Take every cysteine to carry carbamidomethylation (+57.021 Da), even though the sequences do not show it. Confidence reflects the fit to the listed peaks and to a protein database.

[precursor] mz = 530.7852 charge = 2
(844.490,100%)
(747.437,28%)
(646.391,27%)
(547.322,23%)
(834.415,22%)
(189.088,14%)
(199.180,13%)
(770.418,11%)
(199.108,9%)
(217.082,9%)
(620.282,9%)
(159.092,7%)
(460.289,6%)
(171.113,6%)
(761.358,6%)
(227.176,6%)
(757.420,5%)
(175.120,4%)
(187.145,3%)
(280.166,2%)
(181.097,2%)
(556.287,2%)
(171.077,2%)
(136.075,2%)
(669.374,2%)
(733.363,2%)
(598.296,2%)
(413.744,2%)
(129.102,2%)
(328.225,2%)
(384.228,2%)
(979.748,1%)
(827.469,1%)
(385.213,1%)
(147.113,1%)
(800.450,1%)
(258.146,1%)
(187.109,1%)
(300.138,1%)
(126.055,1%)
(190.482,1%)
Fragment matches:
175.120	y1
460.289	y4
547.322	y5
646.391	y6
747.437	y7
844.490	y8
217.082	b2
827.469	y8-NH3
413.744	y8-H2O++
189.088	a2
171.113	internal PT-CO
181.097	internal PT-H2O
187.109	internal VS
199.108	internal PT
Proposed peptides:
- SEPTVSTALR [99%]
Modified residues: none
Elemental formula: C44H77N13O17
Theoretical neutral mass: 1059.5560 Da
Explained intensity: 68%
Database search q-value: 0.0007
Observed mass: 1059.556 Da
Order not shown by the fragments: S1-E2, T7-L9

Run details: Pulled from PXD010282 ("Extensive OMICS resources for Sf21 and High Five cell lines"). The study's record names Spodoptera frugiperda and Trichoplusia ni. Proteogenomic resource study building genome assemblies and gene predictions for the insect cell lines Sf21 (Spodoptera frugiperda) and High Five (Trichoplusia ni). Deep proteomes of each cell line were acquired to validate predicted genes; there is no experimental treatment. The sample: strain: High Five; material: cells; extract: tryptic peptides, high pH reversed-phase prefractionated; method: MaxQuant Andromeda peak list, HCD FTMS. Enzyme: trypsin. Charge deconvolution was applied to those fragments whose charge was readable.